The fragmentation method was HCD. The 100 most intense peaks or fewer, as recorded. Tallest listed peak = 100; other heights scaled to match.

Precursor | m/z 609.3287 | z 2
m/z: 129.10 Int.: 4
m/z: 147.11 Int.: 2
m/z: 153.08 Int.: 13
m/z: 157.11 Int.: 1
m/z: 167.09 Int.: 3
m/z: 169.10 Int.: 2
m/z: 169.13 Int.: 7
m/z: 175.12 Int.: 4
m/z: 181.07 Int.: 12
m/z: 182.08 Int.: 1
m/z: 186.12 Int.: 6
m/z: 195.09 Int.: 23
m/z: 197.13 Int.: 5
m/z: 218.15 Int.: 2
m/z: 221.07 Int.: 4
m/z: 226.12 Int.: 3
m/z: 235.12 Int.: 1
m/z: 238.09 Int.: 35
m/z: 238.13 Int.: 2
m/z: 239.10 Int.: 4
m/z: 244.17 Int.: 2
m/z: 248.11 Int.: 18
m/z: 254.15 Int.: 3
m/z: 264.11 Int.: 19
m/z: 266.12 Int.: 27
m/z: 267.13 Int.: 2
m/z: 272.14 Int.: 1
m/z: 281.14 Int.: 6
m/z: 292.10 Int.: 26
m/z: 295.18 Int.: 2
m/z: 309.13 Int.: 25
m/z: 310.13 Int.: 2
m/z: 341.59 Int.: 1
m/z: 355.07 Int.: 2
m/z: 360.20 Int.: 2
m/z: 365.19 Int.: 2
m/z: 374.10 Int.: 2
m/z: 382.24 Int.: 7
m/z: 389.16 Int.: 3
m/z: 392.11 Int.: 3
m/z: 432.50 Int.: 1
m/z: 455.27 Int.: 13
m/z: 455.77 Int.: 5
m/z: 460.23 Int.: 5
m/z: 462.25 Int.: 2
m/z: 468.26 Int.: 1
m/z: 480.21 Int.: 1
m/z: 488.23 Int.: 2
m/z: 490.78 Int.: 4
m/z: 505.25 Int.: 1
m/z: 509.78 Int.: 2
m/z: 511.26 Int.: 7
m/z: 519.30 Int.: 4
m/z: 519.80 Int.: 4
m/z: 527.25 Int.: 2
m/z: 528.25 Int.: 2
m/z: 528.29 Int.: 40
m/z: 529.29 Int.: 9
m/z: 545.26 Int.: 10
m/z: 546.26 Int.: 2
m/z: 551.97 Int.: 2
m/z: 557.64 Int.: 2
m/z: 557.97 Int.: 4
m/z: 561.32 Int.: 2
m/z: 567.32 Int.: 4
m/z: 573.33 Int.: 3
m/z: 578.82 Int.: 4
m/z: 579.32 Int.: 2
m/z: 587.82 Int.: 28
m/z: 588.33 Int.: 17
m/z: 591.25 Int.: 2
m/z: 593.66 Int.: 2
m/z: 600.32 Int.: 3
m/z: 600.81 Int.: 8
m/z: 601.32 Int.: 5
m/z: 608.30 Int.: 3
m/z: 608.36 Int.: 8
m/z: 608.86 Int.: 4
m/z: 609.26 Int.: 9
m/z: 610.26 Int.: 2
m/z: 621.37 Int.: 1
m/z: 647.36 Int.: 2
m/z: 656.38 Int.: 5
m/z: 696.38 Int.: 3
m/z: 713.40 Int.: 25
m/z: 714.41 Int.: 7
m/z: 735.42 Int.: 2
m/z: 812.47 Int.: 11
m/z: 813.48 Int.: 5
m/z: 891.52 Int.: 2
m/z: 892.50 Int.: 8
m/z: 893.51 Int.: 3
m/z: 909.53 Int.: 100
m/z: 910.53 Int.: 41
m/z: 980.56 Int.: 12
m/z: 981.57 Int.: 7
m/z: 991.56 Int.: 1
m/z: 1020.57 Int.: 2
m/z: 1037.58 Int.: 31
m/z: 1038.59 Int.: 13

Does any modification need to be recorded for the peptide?
Yes, this peptide carries carbamylation on the N-terminus.

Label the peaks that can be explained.
175.12: y1
360.20: y3
528.29: y5
656.38: y6
713.40: y7
812.47: y8
909.53: y9
455.27: y9++
980.56: y10
490.78: y10++
1037.58: y11
519.30: y11++
181.07: b1
238.09: b2
309.13: b3
505.25: b5
157.11: y1-H2O
272.14: y2-NH3
511.26: y5-NH3
696.38: y7-NH3
892.50: y9-NH3
153.08: a1
281.14: a3
600.32: precursor-H2O++
600.81: precursor-NH3++
169.10: int. AP
169.13: int. PV-CO
186.12: int. GK
197.13: int. PV
226.12: int. GAP
254.15: int. PVG
382.24: int. PVGK
182.08: b1 M+1
239.10: b2 M+1
310.13: b3 M+1
455.77: y9++ M+1
519.80: y11++ M+1
529.29: y5 M+1
601.32: precursor-NH3++ M+1
714.41: y7 M+1
813.48: y8 M+1
893.51: y9-NH3 M+1
910.53: y9 M+1
981.57: y10 M+1
1038.59: y11 M+1

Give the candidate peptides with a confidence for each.
(+43.01)-HGAPVGKPAANR (99%)